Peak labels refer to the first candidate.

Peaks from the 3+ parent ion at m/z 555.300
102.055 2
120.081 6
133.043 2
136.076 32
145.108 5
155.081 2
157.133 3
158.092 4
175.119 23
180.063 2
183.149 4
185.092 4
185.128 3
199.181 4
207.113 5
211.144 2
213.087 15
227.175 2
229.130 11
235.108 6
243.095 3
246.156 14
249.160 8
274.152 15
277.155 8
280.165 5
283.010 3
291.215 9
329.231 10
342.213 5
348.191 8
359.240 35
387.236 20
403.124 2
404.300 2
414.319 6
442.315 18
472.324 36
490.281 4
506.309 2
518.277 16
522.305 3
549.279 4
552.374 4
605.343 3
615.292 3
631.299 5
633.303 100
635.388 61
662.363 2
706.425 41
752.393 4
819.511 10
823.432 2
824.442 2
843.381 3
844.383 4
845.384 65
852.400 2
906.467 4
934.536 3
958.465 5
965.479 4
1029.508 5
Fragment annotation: {"633.30": "b4", "845.38": "b6", "635.39": "y5", "706.43": "y6", "472.32": "y4", "359.24": "y3", "136.08": "Y immonium", "175.12": "y1", "387.24": "b2", "518.28": "b3", "213.09": "int DP", "274.15": "b1", "246.16": "y2", "229.13": "y2-NH3", "819.51": "y7", "277.16": "int YL", "348.19": "int LAY", "249.16": "int YL-CO", "235.11": "int AY", "958.47": "b7", "342.21": "y3-NH3", "207.11": "int AY-CO", "145.11": "intact tag", "1029.51": "b8", "199.18": "int LI-CO", "158.09": "y1-NH3", "490.28": "a3", "185.09": "int DP-CO", "934.54": "y8", "157.13": "int LA-CO", "185.13": "int LA", "615.29": "b4-H2O", "227.18": "int LI", "102.06": "E immonium"}
Leading candidate: (+144.10)-EIMDPDLAYLIAR - 99%
Formula: C72[13C]3H122N17[15N]O22S | Cleavages seen: 12 of 12 | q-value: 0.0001 | Species: Mus musculus | Observed mass: 1662.878 Da | Specificity: one end was not made by the enzyme

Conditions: Species of origin: Mus musculus. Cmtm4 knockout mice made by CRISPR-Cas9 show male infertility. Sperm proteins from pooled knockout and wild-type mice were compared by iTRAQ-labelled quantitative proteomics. Experimental condition: material: sperm; itraq mix: Cmtm4 knockout and wild type. The proteins underwent trypsin digestion. The experiment used Q Exactive as its mass spectrometer.